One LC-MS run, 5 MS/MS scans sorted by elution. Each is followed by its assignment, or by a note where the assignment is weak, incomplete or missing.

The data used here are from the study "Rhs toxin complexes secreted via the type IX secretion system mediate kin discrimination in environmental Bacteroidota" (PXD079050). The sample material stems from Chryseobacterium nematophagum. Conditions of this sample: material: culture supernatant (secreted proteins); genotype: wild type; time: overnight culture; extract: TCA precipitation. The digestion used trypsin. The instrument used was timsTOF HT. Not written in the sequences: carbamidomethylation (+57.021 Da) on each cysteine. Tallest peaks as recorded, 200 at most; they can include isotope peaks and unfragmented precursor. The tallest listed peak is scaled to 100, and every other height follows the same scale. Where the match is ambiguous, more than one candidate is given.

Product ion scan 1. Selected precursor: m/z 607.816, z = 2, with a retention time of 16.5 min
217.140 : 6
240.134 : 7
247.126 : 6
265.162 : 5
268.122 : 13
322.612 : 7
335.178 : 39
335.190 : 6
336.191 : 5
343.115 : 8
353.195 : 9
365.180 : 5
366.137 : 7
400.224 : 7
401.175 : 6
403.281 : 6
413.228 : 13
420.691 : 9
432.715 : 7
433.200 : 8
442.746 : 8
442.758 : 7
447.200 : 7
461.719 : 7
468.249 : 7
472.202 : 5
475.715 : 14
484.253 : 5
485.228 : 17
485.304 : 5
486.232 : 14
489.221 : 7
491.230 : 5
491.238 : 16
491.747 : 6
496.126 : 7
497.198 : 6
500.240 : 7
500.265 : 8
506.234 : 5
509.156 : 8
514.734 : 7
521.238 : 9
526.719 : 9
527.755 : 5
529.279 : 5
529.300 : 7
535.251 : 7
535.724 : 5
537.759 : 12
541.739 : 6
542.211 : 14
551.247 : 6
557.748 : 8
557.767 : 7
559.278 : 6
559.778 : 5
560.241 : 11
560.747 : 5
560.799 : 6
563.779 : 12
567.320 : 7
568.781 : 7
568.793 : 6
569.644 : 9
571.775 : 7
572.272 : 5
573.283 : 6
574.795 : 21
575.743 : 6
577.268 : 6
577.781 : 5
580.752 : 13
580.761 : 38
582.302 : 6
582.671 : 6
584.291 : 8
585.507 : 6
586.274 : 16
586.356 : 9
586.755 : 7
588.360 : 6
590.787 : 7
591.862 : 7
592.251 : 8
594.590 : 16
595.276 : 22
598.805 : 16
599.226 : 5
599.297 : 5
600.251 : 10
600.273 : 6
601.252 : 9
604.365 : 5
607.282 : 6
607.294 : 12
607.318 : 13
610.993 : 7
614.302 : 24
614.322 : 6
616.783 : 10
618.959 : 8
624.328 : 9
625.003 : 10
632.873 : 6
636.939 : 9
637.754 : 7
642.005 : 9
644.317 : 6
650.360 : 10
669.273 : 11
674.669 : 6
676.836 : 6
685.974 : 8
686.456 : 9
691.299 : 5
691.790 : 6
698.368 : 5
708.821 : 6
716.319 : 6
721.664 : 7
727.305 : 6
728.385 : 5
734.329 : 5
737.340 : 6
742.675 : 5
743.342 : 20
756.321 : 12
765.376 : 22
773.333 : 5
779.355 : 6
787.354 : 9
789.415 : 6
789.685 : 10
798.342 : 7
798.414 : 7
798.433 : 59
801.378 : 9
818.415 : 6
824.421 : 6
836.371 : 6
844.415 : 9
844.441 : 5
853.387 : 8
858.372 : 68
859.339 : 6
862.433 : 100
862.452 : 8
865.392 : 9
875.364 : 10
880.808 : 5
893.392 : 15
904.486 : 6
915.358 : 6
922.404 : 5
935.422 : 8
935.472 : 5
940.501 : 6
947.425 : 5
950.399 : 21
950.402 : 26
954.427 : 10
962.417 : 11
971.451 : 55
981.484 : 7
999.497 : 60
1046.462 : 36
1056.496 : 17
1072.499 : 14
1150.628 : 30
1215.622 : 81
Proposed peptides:
1. SKHPDTM(ox)AAIK 90%
Fragment annotation: y6 (650.36), y7 (765.38), y8 (862.43), y9 (999.50), y9^2 (500.24), b3 (353.20), y6-64 (586.36), y8-64 (798.43), y8-18 (844.42), y9-18 (981.48), y9-64^2 (468.25), y9-18^2 (491.24), y9-17^2 (491.75), b3-18 (335.18), p-18^2 (598.81), p-17^2 (599.30)

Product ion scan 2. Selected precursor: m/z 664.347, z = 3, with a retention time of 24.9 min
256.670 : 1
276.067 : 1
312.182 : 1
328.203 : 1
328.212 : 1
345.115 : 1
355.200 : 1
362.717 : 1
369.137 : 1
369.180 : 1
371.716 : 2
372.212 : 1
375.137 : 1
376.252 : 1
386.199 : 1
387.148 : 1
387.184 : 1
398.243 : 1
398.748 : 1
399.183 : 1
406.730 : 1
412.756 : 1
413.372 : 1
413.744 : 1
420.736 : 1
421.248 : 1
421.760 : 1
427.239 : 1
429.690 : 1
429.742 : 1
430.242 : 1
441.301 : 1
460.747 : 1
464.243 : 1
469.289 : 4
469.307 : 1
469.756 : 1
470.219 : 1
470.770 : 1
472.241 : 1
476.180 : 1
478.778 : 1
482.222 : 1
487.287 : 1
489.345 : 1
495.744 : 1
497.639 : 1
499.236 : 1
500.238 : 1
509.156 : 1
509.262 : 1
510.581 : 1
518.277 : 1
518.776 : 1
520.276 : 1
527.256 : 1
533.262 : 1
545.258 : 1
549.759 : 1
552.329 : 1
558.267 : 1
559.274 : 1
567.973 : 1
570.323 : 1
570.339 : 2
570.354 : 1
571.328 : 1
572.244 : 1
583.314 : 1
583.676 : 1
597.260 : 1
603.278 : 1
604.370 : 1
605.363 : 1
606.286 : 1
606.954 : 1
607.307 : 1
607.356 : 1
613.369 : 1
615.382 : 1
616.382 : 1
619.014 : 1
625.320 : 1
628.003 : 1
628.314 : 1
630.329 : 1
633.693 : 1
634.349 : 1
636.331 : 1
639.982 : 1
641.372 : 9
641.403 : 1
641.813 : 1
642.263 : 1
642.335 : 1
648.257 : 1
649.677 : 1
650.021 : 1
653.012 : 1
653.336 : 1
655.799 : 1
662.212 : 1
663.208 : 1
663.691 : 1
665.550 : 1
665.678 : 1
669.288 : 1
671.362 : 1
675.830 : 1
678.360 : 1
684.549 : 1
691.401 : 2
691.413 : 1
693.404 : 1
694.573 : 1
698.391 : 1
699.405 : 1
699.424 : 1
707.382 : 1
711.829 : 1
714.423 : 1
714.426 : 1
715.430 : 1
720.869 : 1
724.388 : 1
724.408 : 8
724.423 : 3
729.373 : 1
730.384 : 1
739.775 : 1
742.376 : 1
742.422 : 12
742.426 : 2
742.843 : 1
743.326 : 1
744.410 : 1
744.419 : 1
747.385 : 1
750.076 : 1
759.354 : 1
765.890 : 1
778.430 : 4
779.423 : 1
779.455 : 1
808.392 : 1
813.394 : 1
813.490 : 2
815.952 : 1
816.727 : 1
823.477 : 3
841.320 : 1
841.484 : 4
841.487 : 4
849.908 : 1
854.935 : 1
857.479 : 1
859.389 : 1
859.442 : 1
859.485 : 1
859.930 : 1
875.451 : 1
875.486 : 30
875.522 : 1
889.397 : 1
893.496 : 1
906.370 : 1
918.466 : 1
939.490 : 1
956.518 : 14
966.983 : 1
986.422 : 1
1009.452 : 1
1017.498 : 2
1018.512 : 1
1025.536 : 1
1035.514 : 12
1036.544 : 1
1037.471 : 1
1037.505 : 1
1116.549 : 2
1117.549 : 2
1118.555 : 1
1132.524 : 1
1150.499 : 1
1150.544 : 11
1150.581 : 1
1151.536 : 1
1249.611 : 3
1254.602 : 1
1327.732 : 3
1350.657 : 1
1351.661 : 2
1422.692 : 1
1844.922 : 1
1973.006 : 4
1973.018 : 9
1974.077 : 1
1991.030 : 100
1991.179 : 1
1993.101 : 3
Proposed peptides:
1. RQAITATVDCPSSDITKK 99%
Fragment annotation: y3 (376.25), y4 (489.35), y5 (604.37), y6 (691.40), y7 (778.43), y8 (875.49), y9 (1035.51), y10 (1150.54), y11 (1249.61), y12 (1350.66), y12^2 (675.83), b4 (469.29), b5 (570.34), b6 (641.37), b7 (742.42), b7^2 (371.72), b8 (841.49), b8^2 (421.25), b9 (956.52), b10 (1116.55), b11^2 (607.31), b15^2 (808.39), b17 (1844.92), y8-18 (857.48), y9-18 (1017.50), y9-18^2 (509.26), y10-18 (1132.52), b5-18 (552.33), b6-18^2 (312.18), b7-18 (724.41), b8-18 (823.48), b9-17 (939.49), b9-18^2 (469.76), b12-18^2 (641.81), b14-18^2 (742.84), b16-18^2 (849.91), a3 (328.21), a7 (714.43), a8 (813.49), p (1991.03), internal DC (276.07), internal VDC (375.14), internal TVDC (476.18), internal PSSDI (500.24), a7 iso1 (715.43)

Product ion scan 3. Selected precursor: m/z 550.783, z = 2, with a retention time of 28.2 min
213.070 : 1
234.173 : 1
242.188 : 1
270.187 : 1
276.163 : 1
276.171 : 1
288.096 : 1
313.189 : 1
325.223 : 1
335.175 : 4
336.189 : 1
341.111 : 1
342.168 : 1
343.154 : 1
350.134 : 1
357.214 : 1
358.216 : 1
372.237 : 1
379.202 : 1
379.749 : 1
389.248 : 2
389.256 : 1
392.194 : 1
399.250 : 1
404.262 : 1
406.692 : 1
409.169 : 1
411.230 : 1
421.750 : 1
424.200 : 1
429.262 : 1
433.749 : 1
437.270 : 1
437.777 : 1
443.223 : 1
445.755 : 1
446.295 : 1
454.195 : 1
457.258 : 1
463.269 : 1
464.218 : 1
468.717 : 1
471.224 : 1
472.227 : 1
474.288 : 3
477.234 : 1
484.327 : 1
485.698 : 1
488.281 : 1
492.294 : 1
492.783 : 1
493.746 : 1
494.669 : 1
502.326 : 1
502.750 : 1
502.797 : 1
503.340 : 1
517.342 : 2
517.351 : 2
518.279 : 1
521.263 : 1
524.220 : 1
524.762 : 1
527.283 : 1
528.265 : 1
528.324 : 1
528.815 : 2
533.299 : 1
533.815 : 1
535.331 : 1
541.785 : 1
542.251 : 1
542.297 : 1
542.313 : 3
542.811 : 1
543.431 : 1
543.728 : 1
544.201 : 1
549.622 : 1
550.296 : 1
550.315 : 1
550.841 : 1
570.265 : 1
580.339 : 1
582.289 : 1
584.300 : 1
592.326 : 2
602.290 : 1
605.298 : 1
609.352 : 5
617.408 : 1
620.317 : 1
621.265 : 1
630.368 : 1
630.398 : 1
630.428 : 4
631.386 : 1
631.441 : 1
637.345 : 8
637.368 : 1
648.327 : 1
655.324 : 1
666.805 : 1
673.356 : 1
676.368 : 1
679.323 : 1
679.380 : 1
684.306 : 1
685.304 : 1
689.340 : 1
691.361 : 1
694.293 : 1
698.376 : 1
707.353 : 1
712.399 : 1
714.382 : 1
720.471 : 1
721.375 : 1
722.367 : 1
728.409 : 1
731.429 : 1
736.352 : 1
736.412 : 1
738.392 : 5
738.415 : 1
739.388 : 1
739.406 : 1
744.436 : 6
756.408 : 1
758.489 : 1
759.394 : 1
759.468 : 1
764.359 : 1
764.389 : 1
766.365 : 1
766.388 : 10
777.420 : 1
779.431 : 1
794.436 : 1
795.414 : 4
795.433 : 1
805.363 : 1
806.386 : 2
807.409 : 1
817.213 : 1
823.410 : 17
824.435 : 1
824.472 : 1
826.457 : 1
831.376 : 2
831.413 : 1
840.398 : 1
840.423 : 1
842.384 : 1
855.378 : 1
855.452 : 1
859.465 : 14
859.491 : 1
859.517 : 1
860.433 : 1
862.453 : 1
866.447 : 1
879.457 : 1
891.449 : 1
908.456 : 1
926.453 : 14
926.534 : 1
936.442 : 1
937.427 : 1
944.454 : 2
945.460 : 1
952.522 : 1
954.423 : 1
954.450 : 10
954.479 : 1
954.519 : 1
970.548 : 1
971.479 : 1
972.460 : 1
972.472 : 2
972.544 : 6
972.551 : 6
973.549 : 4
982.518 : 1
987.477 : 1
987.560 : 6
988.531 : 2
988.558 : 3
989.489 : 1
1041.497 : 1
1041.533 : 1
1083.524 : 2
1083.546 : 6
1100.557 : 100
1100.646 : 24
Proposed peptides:
1. RIFGYEGMK 99%
Fragment annotation: y3 (335.18), y4 (464.22), y6 (684.31), y7 (831.38), y8 (944.45), b4 (474.29), b5 (637.35), b6 (766.39), b7 (823.41), b8 (954.45), b3-18 (399.25), b4-17 (457.26), b5-17 (620.32), b7-17 (806.39), b8-18 (936.44), b8-17 (937.43), a5 (609.35), a6 (738.39), a7 (795.41), a8 (926.45), p (1100.56), internal GYE (350.13), y8 iso1 (945.46)

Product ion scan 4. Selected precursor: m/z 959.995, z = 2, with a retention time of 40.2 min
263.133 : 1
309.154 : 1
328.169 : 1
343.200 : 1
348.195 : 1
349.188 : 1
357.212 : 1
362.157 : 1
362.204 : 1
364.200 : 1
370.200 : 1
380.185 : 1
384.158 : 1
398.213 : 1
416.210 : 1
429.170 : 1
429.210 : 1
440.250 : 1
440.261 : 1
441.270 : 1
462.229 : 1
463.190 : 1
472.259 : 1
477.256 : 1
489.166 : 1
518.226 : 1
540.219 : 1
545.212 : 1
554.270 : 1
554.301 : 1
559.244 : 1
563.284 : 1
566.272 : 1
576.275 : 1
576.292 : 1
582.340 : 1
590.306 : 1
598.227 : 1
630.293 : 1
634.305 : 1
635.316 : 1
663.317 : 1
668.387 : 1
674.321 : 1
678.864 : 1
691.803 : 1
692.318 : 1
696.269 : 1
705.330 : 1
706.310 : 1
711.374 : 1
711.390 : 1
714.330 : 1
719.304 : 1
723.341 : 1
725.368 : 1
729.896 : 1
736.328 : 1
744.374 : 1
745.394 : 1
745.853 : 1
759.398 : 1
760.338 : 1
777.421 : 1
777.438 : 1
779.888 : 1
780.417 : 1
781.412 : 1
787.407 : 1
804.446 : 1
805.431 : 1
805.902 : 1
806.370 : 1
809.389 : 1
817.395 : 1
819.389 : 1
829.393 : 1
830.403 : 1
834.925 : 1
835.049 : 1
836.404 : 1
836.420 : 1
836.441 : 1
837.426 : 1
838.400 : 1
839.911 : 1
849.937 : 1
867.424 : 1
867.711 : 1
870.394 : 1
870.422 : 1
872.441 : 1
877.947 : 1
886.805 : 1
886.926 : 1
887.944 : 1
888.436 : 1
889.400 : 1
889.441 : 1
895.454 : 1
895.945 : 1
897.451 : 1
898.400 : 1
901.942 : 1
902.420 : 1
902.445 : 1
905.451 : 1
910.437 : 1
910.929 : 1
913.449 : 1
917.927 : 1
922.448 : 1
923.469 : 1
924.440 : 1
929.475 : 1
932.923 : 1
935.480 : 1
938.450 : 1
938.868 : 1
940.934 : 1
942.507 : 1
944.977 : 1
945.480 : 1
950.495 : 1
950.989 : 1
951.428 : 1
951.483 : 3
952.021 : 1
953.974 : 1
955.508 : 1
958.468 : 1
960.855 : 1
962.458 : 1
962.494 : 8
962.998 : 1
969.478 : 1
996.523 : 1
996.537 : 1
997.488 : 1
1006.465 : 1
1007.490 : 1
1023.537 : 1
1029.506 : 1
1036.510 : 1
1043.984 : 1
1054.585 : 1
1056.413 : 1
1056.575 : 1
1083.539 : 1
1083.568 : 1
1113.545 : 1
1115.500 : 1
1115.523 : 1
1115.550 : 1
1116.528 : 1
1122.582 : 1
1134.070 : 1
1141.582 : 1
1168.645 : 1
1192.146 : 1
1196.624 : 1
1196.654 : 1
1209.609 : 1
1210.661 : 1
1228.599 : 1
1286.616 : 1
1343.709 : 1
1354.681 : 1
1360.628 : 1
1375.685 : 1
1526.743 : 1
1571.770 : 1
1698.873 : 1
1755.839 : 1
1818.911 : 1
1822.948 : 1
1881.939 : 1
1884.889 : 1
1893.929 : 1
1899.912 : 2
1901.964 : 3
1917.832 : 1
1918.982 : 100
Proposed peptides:
1. VPTRQEWVSIFNNSNK 60%
Fragment annotation: y4 (462.23), y5 (576.28), y6 (723.34), y7 (836.42), y8 (923.47), b5 (582.34), b6 (711.37), b7 (897.45), b8 (996.52), b9 (1083.57), b10 (1196.65), b11 (1343.71), b13 (1571.77), b15^2 (886.93), y5-17 (559.24), y6-18 (705.33), y6-17 (706.31), y7-17 (819.39), y8-18 (905.45), y15-17^2 (901.94), b10-17^2 (590.31), b15-17 (1755.84), b15-18^2 (877.95), a10 (1168.65), p-18^2 (950.99), p-17^2 (951.48), p (1918.98), y15-17^2 iso1 (902.45)

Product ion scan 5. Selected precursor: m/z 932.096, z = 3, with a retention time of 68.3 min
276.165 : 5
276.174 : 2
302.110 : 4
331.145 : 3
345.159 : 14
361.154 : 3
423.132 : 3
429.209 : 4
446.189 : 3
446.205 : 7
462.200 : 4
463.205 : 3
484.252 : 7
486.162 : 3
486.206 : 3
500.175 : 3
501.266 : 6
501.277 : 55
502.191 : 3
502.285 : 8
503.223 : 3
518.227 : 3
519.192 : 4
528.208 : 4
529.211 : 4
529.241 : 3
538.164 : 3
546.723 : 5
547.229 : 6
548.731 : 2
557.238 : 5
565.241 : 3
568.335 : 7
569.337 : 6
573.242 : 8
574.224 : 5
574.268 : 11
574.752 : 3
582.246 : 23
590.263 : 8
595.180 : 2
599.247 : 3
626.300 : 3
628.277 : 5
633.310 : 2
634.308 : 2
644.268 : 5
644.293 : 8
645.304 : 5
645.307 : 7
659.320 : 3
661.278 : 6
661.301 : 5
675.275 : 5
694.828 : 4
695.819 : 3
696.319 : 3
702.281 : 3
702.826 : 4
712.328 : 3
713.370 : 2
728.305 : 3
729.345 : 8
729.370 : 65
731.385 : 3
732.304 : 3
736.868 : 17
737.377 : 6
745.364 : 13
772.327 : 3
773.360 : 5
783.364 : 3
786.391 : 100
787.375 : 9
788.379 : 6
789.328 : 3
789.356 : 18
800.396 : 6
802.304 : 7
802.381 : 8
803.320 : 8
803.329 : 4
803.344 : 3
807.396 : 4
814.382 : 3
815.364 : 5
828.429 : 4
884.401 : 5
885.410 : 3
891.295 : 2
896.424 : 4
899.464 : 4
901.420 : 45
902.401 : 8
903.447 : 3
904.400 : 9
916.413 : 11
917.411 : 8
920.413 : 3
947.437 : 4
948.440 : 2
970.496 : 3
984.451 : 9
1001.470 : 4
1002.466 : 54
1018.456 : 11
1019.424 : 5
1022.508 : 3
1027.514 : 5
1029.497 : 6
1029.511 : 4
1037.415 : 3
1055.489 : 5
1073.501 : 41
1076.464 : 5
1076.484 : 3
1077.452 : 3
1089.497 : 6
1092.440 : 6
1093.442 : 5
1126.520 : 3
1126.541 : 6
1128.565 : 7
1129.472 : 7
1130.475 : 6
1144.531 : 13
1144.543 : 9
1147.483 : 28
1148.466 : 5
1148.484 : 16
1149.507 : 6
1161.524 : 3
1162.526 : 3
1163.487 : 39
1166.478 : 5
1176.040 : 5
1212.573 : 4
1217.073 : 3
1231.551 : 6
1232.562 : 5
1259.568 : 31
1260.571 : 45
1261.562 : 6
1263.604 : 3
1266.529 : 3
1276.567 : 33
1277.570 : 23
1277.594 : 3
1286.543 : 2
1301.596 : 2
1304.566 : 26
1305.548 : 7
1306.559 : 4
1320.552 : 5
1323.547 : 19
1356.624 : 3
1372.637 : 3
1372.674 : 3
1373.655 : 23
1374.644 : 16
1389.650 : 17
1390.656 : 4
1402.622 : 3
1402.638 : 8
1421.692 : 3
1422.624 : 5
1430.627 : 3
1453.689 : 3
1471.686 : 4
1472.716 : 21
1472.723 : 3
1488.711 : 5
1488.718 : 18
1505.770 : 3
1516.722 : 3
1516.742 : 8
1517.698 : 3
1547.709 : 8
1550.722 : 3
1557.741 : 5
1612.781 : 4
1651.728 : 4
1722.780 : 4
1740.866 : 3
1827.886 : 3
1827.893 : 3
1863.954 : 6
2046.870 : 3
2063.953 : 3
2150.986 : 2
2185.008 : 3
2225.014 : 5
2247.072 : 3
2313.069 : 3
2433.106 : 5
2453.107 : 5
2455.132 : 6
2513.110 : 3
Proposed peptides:
1. GLTGGFGSHSVCGGFRAGSCGRSFGYR 60%
Fragment annotation: y8 (1002.47), y9 (1089.50), y12 (1373.66), y17^2 (947.44), b9 (814.38), b10 (901.42), y8-18 (984.45), y10-17^2 (565.24), y12-17 (1356.62), b8-18 (659.32), b26-18^2 (1301.60)
Likely also present: NMVTGAAQM(ox)DGAILVCAATDGPMPQTR/3 at m/z 931.43, with b3 (345.16), y4 (501.28), b6 (574.27), b7 (645.30), y6 (729.37), b8 (773.36), y7 (786.39), y11 (1144.54), b12 (1163.49), b13 (1276.57), b14 (1389.65), b15 (1488.72), y14 (1516.72)